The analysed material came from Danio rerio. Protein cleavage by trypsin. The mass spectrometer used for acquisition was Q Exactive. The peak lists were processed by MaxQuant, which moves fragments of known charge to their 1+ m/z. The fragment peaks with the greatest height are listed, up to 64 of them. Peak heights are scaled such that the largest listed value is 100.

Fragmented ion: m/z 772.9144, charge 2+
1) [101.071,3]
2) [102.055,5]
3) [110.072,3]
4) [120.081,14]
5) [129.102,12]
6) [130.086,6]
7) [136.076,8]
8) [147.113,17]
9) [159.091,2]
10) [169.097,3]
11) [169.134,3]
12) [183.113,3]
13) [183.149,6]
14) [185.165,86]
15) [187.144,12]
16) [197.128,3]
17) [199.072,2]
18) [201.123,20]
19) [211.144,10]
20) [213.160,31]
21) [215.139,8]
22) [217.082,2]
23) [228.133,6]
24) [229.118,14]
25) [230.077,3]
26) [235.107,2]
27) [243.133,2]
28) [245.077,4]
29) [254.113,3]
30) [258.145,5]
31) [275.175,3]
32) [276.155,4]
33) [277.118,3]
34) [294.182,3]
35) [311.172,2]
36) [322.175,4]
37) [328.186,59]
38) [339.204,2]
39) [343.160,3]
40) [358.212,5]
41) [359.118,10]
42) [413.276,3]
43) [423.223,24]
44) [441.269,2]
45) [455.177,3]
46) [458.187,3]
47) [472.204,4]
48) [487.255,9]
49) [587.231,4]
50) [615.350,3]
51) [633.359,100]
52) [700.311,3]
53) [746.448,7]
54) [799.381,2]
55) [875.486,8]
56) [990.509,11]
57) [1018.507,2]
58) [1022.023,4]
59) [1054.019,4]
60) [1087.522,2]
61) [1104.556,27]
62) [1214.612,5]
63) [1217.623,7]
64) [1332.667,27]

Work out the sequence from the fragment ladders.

Precursor neutral mass is 1543.814 Da (m/z 772.9144, charge state 2+).

y series, read from the C-terminus, beginning at water plus a proton (19.018):
y1 147.113: +128.095 = K
y2 276.155: +129.042 = E
y3 423.223: +147.068 = F
y5 633.359: +210.136 = a gap that fits L/I + P (order open)
y6 746.448: +113.089 = L/I
y7 875.486: +129.038 = E
y8 990.509: +115.023 = D
y9 1104.556: +114.047 = N
y11 1332.667: +228.111 = a gap that fits D + L/I, or E + V, or M + P (order open)
Difference between MH+ and the last y ion: 212.15 = a gap that fits L/I + V (order open)

Reading from the N-terminal end, the b series starts at a proton (1.007):
b2 213.160: +212.153 = a gap that fits L/I + V (order open)
b3 328.186: +115.026 = D
b4 441.269: +113.083 = L/I
b? 799.381: +358.112 = a stretch that the mass alone does not identify

Result: (212.153 Da)DLNDEL(210.136 Da)FEK, incomplete where a mass is shown. Read L as L or I.

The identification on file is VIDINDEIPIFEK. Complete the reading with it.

- VI: calculated 212.152, observed 212.153
- PI: calculated 210.137, observed 210.136
Total: 1543.813 Da calculated, 1543.814 Da from the precursor.

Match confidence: near certain
Fragment assignments:
y1: 147.11
y2: 276.16
y3: 423.22
y5: 633.36
y6: 746.45
y7: 875.49
y8: 990.51
y9: 1104.56
y11: 1332.67
b2: 213.16
b3: 328.19
b4: 441.27
b7: 799.38
y1-H2O: 129.10
y1-NH3: 130.09
y2-H2O: 258.15
y5-H2O: 615.35
y9-NH3: 1087.52
a2: 185.17
a4: 413.28
int. IP-CO: 183.15
int. ID-CO: 201.12
int. IP: 211.14
int. EI-CO: 215.14
int. DE-CO: 217.08
int. IN: 228.13
int. ID: 229.12
int. ND: 230.08
int. EI: 243.13
int. DE: 245.08
int. FE: 277.12
int. DIN: 343.16
int. PIF: 358.21
int. NDE: 359.12
int. DIND: 458.19
int. INDE: 472.20
int. PIFE: 487.26
immonium E: 102.06
immonium F: 120.08